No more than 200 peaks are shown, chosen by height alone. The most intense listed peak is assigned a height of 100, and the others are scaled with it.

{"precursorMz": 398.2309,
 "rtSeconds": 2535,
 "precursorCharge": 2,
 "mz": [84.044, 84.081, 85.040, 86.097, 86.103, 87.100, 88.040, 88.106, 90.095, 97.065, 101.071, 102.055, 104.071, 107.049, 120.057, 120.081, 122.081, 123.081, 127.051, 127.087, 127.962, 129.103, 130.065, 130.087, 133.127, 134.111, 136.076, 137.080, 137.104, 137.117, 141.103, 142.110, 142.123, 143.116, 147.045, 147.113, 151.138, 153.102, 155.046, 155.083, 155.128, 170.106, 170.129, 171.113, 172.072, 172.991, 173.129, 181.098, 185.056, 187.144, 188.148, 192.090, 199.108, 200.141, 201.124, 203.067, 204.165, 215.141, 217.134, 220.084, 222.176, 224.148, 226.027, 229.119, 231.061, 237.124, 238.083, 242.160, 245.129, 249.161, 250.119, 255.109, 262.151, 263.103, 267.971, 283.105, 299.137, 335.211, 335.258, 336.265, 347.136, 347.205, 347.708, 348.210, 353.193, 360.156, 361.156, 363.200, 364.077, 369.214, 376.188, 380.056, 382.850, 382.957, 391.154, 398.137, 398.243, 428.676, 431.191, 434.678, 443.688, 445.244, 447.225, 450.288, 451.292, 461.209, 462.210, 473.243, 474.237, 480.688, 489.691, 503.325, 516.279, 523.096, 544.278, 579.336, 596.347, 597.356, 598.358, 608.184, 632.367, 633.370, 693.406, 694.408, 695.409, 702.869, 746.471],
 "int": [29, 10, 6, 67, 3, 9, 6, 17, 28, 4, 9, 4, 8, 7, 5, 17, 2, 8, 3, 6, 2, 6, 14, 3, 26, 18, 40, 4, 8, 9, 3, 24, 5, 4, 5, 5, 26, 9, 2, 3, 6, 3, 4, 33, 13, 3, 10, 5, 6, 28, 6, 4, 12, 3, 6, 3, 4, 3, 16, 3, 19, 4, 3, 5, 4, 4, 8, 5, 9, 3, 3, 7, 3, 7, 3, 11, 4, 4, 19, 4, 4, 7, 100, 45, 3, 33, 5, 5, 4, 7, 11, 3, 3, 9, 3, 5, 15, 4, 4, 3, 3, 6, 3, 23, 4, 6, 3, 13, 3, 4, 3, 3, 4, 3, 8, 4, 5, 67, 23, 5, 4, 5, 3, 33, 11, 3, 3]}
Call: TPFDLAK[Label:2H(4)] 99%
Chemical formula: C37H54[2H]4N8O11; Intensity explained: 54%; Backbone bonds with an ion: 6 of 6; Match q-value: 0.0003; Protein match: Activating signal cointegrator 1 (TRIP4, Q15650); Observed mass: 794.447 Da; Residues the ladder does not order: none
Assignments:
- 86.097: immonium L/I
- 87.100: immonium L/I iso1
- 88.040: immonium D
- 120.081: immonium F
- 133.127: y1-H2O
- 134.111: y1-NH3
- 151.138: y1
- 171.113: a2
- 181.098: b2-H2O
- 199.108: b2
- 201.124: internal-DL-CO
- 204.165: y2-H2O
- 217.134: y4-NH3(2+)
- 222.176: y2
- 229.119: internal-DL
- 245.129: internal-PF
- 263.103: internal-FD
- 335.258: y3
- 336.265: y3 iso1
- 347.708: y6(2+)
- 348.210: y6(2+) iso1
- 360.156: internal-PFD
- 361.156: internal-PFD iso1
- 376.188: internal-FDL
- 447.225: internal-FDLA
- 450.288: y4
- 451.292: y4 iso1
- 461.209: b4
- 462.210: b4 iso1
- 473.243: internal-PFDL
- 544.278: internal-PFDLA
- 597.356: y5
- 598.358: y5 iso1
- 694.408: y6
- 695.409: y6 iso1

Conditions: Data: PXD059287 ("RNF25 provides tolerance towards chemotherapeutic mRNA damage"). The sample was obtained from Homo sapiens. Sample details: strain: HAP1; material: cells; dose: 5 µM; time: 4 hours; extract: diGly (ubiquitin remnant) peptide enrichment. Digestion protease: trypsin. Acquisition: HCD on Q Exactive Plus.